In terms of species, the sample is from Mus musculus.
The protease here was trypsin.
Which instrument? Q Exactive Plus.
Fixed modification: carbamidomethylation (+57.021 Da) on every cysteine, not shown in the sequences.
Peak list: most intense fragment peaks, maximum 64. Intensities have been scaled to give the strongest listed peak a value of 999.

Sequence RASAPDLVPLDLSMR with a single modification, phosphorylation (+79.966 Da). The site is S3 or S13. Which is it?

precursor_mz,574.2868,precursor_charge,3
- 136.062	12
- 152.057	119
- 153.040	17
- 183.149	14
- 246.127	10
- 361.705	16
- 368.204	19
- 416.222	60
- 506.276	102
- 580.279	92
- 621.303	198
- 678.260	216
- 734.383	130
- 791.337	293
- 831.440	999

Site: S3. Peptide: RAS[+79.9663]APDLVPLDLSMR. The fragment evidence, b6 at 678.260, b7 at 791.337 and y7 at 831.440, agrees with S3 but not with S13.

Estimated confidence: near certain
Peak labels:
368.204,b4-H3PO4
416.222,y7++
506.276,y4
580.279,b6-H3PO4
621.303,y5
678.260,b6
734.383,y6
791.337,b7
831.440,y7